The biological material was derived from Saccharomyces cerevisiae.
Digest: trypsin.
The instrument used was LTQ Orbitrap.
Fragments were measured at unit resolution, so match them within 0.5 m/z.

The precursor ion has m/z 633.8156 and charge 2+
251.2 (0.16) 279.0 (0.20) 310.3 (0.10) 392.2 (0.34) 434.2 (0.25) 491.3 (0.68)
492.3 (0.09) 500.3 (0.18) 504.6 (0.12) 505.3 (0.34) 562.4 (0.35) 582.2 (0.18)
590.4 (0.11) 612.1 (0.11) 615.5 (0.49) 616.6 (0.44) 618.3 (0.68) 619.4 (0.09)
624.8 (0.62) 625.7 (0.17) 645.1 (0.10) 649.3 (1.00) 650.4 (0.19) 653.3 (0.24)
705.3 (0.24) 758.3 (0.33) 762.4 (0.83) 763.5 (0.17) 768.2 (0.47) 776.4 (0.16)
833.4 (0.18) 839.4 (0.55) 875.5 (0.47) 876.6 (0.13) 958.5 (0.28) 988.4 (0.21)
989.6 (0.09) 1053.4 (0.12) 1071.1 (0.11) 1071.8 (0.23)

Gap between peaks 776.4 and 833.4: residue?
Gap 57.0: glycine (G), residue mass 57.0.

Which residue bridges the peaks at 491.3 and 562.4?
Peak-to-peak difference 71.1; matches alanine (A), residue mass 71.0.

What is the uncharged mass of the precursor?
1265.617 Da, i.e. (m/z − 1.00728) × 2.

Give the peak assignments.
434.2 -> y4, 491.3 -> y5 +G, 562.4 -> y6 +A, 649.3 -> y7 +S, 762.4 -> y8 +L, 875.5 -> y9 +L, 279.0 -> b2 +DY, 392.2 -> b3 +L, 505.3 -> b4 +L, 618.3 -> b5 +L, 705.3 -> b6 +S, 776.4 -> b7 +A, 833.4 -> b8 +G, 251.2 -> a2, 590.4 -> a5, 624.8 -> parent-H2O^2, 492.3 -> y5 13C, 619.4 -> b5 13C, 650.4 -> y7 13C, 763.5 -> y8 13C, 876.6 -> y9 13C

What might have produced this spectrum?
DYLLLSAGGDDK
Posterior probability: 0.99

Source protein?
tRNA (guanine-N(7)-)-methyltransferase non-catalytic subunit TRM82 (TRM82, Q03774), residues 252 to 263.

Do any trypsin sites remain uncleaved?
Missed sites: 0.

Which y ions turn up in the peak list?
y4, y5, y6, y7, y8 and y9.